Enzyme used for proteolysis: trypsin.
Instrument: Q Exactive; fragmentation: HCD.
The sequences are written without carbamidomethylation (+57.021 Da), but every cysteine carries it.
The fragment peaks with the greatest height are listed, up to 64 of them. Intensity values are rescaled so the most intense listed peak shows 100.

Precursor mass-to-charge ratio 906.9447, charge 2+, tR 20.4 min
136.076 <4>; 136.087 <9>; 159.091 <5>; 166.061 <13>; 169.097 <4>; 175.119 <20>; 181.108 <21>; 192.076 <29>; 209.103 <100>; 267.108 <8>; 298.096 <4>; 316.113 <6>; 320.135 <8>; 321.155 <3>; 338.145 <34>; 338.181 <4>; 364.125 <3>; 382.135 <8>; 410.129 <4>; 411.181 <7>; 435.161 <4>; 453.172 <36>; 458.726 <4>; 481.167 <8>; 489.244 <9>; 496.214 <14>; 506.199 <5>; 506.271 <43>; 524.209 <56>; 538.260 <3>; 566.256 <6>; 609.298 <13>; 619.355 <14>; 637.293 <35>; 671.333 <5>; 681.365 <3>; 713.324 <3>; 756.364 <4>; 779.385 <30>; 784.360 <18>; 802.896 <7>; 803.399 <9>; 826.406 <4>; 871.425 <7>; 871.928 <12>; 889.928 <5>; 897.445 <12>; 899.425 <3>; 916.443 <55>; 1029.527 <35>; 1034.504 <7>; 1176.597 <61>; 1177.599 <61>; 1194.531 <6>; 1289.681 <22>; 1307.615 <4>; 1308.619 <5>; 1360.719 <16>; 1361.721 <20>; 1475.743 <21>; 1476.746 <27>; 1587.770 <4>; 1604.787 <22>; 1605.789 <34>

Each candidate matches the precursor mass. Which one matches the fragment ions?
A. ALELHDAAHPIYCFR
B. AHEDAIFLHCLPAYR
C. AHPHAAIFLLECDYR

The answer is B.

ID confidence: confident, 99%
Fragment assignments:
y1 175.119
y2 338.181
y4 506.271
y5 619.355
y6 779.385
y7 916.443
y7++ 458.726
y8 1029.527
y9 1176.597
y10 1289.681
y11 1360.719
y12 1475.743
y13 1604.787
y13++ 802.896
y14++ 871.425
b2 209.103
b3 338.145
b4 453.172
b5 524.209
b6 637.293
b7 784.360
b8 897.445
b9 1034.504
b10 1194.531
b11 1307.615
y2-NH3 321.155
y4-NH3 489.244
y7-NH3 899.425
y13-NH3 1587.770
b3-H2O 320.135
b4-H2O 435.161
b5-H2O 506.199
a2 181.108
a5 496.214
a6 609.298
a7 756.364
int(PA) 169.097
int(HE) 267.108
int(HC) 298.096
int(EDA) 316.113
int(HED-H2O) 364.125
int(HED) 382.135
int(LHC) 411.181
Y immonium 136.076
y13++ isotope 803.399
y14++ isotope 871.928
y9 isotope 1177.599
b11 isotope 1308.619
y11 isotope 1361.721
y12 isotope 1476.746
y13 isotope 1605.789